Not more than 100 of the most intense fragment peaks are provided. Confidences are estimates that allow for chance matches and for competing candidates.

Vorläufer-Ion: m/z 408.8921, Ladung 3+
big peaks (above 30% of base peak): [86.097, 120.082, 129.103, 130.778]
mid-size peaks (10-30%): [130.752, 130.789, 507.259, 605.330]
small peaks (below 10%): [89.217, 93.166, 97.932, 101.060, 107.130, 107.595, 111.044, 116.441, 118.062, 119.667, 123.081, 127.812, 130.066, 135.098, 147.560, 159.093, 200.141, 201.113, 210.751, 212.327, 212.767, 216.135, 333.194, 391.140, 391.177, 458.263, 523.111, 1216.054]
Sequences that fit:
1. KSIEFLSSKW, probability 0.99
Modified residues: none
Theoretical neutral mass: 1223.6550 Da
Precursor error: -0.5 ppm
Cleavages seen: 5 of 9
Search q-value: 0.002
Protein match: 5-taurinomethyluridine-[tRNA] synthase subunit MTO1, mitochondrial (MTO1, Q9Y2Z2)
Taxon: Homo sapiens
Neutral mass: 1223.654 Da
Assignments: imm L/I = 86.097 | imm F = 120.082 | y4 = 507.259 | b5 = 605.330 | b2 = 216.135 | b4 = 458.263 | y2 = 333.194 | imm W = 159.093

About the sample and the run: Species of origin: Homo sapiens. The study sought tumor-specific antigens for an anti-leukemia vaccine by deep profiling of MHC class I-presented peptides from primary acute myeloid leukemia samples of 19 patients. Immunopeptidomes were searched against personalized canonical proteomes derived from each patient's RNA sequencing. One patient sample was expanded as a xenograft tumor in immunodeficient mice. Experimental condition: material: leukemic blasts; clinical group: acute myeloid leukemia; extract: MHC class I peptides. Which protease was used? None; the peptides were measured undigested. Instrument used: Q Exactive HF.